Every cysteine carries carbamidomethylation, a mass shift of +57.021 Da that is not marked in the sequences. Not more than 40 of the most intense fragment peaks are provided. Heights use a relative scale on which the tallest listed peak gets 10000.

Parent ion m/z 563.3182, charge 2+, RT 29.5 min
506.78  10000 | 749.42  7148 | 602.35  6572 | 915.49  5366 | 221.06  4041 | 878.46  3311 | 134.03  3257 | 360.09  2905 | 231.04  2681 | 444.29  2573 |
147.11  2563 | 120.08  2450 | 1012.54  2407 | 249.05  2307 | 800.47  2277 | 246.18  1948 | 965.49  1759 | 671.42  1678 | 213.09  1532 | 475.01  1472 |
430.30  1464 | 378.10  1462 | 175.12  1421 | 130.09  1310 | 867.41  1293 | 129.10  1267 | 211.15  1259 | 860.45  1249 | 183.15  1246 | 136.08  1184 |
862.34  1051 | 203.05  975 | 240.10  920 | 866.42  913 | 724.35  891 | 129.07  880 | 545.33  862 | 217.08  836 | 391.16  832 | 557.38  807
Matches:
1) LPDQ(deam)NIAVVR [98%]
Modifications: deamidation on Q4
Formula: C49H84N14O16
Calculated monoisotopic mass: 1124.6190 Da
Precursor error: +2.6 ppm
Intensity explained: 32%
Cleavages seen: 7 of 9
Observed mass: 1124.622 Da
Identified fragments:
506.78  10000 y9++ | 749.42  7148 ? | 602.35  6572 ? | 915.49  5366 y8 | 221.06  4041 ? | 878.46  3311 ? | 134.03  3257 ? | 360.09  2905 ? | 231.04  2681 ? | 444.29  2573 y4 |
147.11  2563 ? | 120.08  2450 ? | 1012.54  2407 y9 | 249.05  2307 ? | 800.47  2277 y7 | 246.18  1948 ? | 965.49  1759 ? | 671.42  1678 y6 | 213.09  1532 ? | 475.01  1472 ? |
430.30  1464 ? | 378.10  1462 ? | 175.12  1421 y1 | 130.09  1310 ? | 867.41  1293 ? | 129.10  1267 ? | 211.15  1259 b2 | 860.45  1249 ? | 183.15  1246 a2 | 136.08  1184 ? |
862.34  1051 ? | 203.05  975 ? | 240.10  920 ? | 866.42  913 ? | 724.35  891 ? | 129.07  880 ? | 545.33  862 ? | 217.08  836 ? | 391.16  832 ? | 557.38  807 y5

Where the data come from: Proteins were digested with trypsin. Tandem mass spectra were obtained on LTQ Orbitrap Elite by means of HCD fragmentation.